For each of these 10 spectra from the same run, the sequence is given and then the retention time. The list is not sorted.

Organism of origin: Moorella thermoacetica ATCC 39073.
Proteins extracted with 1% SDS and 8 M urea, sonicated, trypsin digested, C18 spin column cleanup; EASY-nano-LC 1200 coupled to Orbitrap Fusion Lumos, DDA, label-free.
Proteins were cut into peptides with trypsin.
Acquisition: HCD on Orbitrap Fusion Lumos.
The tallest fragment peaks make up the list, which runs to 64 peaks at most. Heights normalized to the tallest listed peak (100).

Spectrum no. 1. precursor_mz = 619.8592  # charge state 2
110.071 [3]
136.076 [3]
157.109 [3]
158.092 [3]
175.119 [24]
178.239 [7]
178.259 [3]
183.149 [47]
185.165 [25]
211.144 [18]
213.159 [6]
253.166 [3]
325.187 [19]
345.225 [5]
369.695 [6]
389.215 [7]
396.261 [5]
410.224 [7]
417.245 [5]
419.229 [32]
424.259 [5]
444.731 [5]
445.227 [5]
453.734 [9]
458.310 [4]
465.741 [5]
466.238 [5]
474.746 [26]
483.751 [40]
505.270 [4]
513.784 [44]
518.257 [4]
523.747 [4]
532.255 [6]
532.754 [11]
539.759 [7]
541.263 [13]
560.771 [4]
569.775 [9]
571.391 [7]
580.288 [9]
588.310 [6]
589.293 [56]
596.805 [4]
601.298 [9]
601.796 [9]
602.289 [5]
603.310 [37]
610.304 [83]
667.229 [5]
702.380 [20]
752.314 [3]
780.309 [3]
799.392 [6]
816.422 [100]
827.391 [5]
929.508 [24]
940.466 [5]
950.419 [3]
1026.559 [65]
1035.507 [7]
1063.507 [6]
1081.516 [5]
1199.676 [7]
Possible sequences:
#1 LVPINVGELER (99%)
Annotation: y1-H2O = 157.109; y1-NH3 = 158.092; y1 = 175.119; a2 = 185.165; b2 = 213.159; internal PIN = 325.187; y3 = 417.245; internal VPIN = 424.259; y9-NH3(2+) = 505.270; y9(2+) = 513.784; y5 = 603.310; y6 = 702.380; y7-NH3 = 799.392; y7 = 816.422; y8 = 929.508; y9 = 1026.559
Elution time: 69.8 minutes

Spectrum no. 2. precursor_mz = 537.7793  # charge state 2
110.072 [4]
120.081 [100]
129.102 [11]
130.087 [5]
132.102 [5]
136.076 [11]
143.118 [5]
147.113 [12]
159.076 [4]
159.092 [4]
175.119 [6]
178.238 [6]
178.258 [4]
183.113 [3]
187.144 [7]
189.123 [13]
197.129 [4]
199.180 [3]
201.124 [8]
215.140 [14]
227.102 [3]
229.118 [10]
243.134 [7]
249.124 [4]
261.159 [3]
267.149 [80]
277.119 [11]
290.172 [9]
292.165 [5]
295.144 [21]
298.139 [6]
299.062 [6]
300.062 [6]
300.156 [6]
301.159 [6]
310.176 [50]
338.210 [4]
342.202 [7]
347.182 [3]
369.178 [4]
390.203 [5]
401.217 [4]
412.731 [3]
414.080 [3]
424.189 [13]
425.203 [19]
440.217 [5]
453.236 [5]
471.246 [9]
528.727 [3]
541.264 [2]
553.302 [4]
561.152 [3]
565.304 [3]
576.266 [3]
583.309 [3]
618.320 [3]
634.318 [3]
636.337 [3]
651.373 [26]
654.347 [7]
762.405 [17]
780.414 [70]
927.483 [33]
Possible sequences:
#1 FFEILDYK (99%)
Annotation: imm. F = 120.081; y1-H2O = 129.102; y1-NH3 = 130.087; imm. Y = 136.076; y1 = 147.113; internal LD-CO = 201.124; internal EI-CO = 215.140; internal LD = 229.118; internal EI = 243.134; internal FE-CO = 249.124; a2 = 267.149; internal FE = 277.119; y2-H2O = 292.165; b2 = 295.144; y2 = 310.176; internal ILD = 342.202; internal FEI = 390.203; b3 = 424.189; y3 = 425.203; internal EILD = 471.246; y5 = 651.373; y6-H2O = 762.405; y6 = 780.414; y7 = 927.483
Elution time: 88.5 minutes

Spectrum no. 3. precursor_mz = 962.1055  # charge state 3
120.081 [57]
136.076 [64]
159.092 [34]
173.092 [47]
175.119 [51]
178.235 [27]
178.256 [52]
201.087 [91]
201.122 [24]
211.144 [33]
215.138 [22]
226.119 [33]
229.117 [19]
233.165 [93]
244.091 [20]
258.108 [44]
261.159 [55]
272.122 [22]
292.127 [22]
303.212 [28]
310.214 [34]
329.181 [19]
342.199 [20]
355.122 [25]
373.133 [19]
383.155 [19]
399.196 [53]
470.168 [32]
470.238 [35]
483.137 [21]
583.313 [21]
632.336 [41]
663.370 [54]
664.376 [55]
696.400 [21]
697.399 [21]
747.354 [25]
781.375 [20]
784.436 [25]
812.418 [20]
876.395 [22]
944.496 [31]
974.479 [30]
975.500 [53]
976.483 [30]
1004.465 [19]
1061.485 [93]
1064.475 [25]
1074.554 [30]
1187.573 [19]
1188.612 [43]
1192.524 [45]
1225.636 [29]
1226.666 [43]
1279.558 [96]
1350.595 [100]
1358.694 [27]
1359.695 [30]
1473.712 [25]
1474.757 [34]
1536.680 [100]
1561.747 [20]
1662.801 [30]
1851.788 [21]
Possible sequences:
#1 EAAEGADILYTDVWASMGQEDEAEKR (99%)
Annotation: imm. Y = 136.076; imm. W = 159.092; a2 = 173.092; y1 = 175.119; b2 = 201.087; internal GAD = 244.091; internal AEG = 258.108; b3 = 272.122; y2 = 303.212; internal AEK = 329.181; internal DIL = 342.199; internal QED-H2O = 355.122; internal QED = 373.133; b4-H2O = 383.155; y5 = 632.336; y6 = 747.354; y7 = 876.395; y8 = 1004.465; y9 = 1061.485; y18(2+) = 1064.475; y10 = 1192.524; y11 = 1279.558; y12 = 1350.595; y13 = 1536.680; y16 = 1851.788
Elution time: 102.1 minutes

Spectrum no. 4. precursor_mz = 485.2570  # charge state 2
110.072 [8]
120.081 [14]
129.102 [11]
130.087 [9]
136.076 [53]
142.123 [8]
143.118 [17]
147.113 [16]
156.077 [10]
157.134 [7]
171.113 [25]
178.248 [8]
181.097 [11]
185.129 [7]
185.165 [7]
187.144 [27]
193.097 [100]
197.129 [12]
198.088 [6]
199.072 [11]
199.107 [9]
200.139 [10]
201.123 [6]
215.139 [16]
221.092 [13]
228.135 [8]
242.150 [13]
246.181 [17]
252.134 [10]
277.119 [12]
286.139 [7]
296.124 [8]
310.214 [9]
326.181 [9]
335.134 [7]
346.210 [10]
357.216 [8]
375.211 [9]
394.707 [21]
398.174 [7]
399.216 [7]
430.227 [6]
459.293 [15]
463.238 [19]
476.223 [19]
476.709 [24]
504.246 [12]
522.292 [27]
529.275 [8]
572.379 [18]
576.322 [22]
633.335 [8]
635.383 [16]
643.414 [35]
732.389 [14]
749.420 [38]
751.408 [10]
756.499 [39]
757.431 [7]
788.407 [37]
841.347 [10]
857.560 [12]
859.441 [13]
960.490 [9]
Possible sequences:
#1 GYNLFEVK (98%)
Annotation: imm. F = 120.081; y1-H2O = 129.102; y1-NH3 = 130.087; imm. Y = 136.076; y1 = 147.113; a2 = 193.097; b2 = 221.092; y2 = 246.181; b3 = 335.134; y3-H2O = 357.216; y6(2+) = 375.211; internal NLFE = 504.246; y4 = 522.292; y5 = 635.383; y6-NH3 = 732.389; y6 = 749.420
Another precursor seems to contribute: LTLALIQAK (2+, m/z 485.82): b2 = 215.139; y3 = 346.210; y4 = 459.293; y5 = 572.379; y6 = 643.414; y7 = 756.499
Elution time: 64.6 minutes

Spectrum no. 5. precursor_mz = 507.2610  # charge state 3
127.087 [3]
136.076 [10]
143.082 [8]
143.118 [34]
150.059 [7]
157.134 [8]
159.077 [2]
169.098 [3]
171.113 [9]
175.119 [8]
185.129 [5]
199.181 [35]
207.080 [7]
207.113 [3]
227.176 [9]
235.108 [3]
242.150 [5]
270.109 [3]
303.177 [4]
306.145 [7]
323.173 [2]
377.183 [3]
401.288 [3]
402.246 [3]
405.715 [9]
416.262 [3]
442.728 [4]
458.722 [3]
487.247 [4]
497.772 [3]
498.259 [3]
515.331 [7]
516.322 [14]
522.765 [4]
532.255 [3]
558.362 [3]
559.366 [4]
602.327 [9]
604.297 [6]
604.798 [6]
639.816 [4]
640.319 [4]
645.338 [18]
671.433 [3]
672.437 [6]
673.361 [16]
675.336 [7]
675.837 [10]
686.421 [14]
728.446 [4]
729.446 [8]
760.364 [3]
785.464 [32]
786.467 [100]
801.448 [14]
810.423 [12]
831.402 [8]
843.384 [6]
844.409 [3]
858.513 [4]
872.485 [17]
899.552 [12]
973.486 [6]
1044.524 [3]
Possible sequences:
#1 GIAAYAYHAGELGAR (99%)
Annotation: imm. Y = 136.076; a2 = 143.118; b2 = 171.113; y1 = 175.119; b3 = 242.150; y3 = 303.177; internal AAY = 306.145; internal AAYA = 377.183; y8(2+) = 405.715; y4 = 416.262; y9(2+) = 487.247; y10(2+) = 522.765; y6 = 602.327; y11(2+) = 604.297; y11(2+) iso1 = 604.798; y12(2+) = 639.816; y12(2+) iso1 = 640.319; y7 = 673.361; y13(2+) = 675.336; y13(2+) iso1 = 675.837; y8 = 810.423; y9 = 973.486; y10 = 1044.524
Elution time: 48.6 minutes

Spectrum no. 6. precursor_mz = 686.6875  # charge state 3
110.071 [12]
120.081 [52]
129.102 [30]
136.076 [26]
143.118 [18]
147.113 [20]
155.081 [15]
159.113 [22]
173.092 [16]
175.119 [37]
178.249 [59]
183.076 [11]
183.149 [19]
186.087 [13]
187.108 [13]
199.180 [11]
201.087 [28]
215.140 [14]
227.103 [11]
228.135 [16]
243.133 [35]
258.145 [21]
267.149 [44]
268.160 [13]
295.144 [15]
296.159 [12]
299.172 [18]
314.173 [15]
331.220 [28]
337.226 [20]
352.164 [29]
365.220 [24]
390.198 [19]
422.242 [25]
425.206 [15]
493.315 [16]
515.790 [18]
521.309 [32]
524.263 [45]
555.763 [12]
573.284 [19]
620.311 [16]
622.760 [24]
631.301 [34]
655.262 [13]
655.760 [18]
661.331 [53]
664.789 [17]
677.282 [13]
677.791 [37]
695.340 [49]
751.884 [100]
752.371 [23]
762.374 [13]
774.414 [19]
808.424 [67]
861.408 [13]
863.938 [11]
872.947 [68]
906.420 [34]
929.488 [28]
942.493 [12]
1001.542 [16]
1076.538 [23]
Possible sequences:
#1 EALELLQVDAAGLDSSDRR (99%)
Annotation: a2 = 173.092; y1 = 175.119; b2-H2O = 183.076; b2 = 201.087; b3-H2O = 296.159; b3 = 314.173; y2 = 331.220; b4-H2O = 425.206; y10(2+) = 524.263; y5 = 620.311; y13(2+) = 695.340; y14(2+) = 751.884; y15(2+) = 808.424; y16-H2O(2+) = 863.938; y16(2+) = 872.947; y17(2+) = 929.488
Elution time: 79.6 minutes

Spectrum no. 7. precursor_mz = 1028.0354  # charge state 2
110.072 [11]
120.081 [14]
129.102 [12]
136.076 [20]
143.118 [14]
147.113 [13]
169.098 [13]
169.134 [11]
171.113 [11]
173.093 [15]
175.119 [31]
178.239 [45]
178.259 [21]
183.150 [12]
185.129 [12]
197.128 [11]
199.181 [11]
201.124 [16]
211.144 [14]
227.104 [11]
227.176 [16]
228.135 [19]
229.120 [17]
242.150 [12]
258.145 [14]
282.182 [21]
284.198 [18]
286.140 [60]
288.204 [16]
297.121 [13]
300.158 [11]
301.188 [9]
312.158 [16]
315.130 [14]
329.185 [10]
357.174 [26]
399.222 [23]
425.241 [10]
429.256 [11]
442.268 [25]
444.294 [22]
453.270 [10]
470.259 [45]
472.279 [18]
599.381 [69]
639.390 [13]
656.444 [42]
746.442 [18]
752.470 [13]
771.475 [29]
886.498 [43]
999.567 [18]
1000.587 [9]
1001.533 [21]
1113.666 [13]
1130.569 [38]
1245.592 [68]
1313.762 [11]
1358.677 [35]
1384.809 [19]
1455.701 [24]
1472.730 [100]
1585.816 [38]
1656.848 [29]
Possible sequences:
#1 DGLLAINLDEDDDLVGVLR (99%)
Annotation: internal GL-CO = 143.118; internal GL = 171.113; y1 = 175.119; internal LA = 185.129; internal LL-CO = 199.181; internal LD-CO = 201.124; internal LL = 227.176; internal IN = 228.135; internal LD = 229.120; a3 = 258.145; internal GLL = 284.198; b3 = 286.140; y2 = 288.204; b4 = 399.222; a5 = 442.268; y4 = 444.294; b5 = 470.259; y6 = 656.444; y7 = 771.475; y8 = 886.498; y9 = 1001.533; y10 = 1130.569; y11 = 1245.592; y12 = 1358.677; y13-NH3 = 1455.701; y13 = 1472.730; y14 = 1585.816; y15 = 1656.848
Elution time: 107.3 minutes

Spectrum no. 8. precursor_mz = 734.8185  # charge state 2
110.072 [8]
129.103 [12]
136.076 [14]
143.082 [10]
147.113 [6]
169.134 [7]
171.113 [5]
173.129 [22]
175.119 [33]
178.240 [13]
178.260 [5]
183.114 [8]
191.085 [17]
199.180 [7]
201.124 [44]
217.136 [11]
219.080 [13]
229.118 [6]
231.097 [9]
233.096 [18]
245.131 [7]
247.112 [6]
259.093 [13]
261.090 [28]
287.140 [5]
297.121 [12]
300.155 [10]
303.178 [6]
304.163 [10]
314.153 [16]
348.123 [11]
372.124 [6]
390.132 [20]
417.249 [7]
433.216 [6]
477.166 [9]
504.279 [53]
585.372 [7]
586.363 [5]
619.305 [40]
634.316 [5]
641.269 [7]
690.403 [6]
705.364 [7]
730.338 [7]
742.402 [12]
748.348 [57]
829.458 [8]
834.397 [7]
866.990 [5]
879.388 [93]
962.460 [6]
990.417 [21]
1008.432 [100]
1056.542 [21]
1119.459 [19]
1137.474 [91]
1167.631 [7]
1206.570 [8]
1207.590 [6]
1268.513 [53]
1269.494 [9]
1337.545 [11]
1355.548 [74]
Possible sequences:
#1 ISMEEMEDSIER (99%)
Annotation: a2 = 173.129; y1 = 175.119; b2-H2O = 183.114; internal SM-CO = 191.085; b2 = 201.124; internal SM = 219.080; internal EE-CO = 231.097; internal ME-CO = 233.096; internal EE = 259.093; internal ME = 261.090; y2 = 304.163; b3-H2O = 314.153; internal SME = 348.123; internal MEE-H2O = 372.124; internal MEE = 390.132; y3 = 417.249; internal SMEE = 477.166; y4 = 504.279; y5 = 619.305; y6-H2O = 730.338; y6 = 748.348; y7 = 879.388; y8-H2O = 990.417; y8 = 1008.432; y9-H2O = 1119.459; y9 = 1137.474; y10 = 1268.513; y11-H2O = 1337.545; y11 = 1355.548
Another precursor seems to contribute: TPWFEHPVPFQEAAETGTR (3+, m/z 734.02): y6 = 634.316; y8 = 834.397; y9 = 962.460; y11 = 1206.570
Elution time: 78.4 minutes

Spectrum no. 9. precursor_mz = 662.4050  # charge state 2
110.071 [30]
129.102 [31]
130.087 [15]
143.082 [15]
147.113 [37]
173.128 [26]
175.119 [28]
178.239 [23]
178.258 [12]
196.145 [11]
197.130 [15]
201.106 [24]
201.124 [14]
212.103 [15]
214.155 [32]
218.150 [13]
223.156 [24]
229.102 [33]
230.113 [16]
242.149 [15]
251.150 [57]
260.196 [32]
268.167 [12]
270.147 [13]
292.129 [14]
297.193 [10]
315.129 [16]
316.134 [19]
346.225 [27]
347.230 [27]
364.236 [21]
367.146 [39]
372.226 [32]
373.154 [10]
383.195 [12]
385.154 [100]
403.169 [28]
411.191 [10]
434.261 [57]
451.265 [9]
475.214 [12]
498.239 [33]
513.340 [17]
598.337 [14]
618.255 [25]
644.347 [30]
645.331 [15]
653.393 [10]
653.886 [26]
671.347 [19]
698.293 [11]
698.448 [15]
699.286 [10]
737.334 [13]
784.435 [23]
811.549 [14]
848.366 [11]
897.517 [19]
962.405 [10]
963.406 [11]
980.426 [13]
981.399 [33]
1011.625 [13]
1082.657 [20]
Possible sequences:
#1 QIAAELGKPVAVK (98%)
Annotation: y1-H2O = 129.102; y1-NH3 = 130.087; y1 = 147.113; a2 = 214.155; b2 = 242.149; y5 = 513.340; prec-H2O(2+) = 653.393; prec-NH3(2+) = 653.886; y7 = 698.448; y8 = 811.549; y10 = 1011.625; y11 = 1082.657
Elution time: 30.6 minutes

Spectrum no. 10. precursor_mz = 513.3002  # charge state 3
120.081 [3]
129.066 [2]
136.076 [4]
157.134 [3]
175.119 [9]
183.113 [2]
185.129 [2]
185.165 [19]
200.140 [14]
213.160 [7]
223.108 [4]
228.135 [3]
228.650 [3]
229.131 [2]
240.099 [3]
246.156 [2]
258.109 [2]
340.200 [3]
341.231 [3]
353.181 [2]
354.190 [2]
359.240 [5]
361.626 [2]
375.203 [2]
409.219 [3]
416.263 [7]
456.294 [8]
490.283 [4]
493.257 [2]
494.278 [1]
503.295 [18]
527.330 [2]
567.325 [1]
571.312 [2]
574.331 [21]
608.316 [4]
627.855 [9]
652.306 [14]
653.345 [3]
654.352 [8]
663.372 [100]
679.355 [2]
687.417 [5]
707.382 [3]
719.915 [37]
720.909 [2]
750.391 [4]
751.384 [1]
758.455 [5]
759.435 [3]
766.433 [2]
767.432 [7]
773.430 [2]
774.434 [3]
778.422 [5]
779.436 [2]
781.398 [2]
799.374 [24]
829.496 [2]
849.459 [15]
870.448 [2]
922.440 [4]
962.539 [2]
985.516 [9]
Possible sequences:
#1 VLALRPEMTAPIAR (99%)
Annotation: internal LA-CO = 157.134; y1 = 175.119; internal LA = 185.129; a2 = 185.165; b2 = 213.160; y4(2+) = 228.650; y2-NH3 = 229.131; y2 = 246.156; y3-H2O = 341.231; y3 = 359.240; y4 = 456.294; y9(2+) = 493.257; y5 = 527.330; y10(2+) = 571.312; y11(2+) = 627.855; y12(2+) = 663.372; y13(2+) = 719.915; y8-H2O = 870.448; y9 = 985.516
Another precursor seems to contribute: VSAVHNVAAIASGIAR (3+, m/z 512.63): y4 = 416.263; y5 = 503.295; y6 = 574.331; b6 = 608.316; y7 = 687.417; b7 = 707.382; y8 = 758.455; b8 = 778.422; b9 = 849.459; b10 = 962.539
Elution time: 53.7 minutes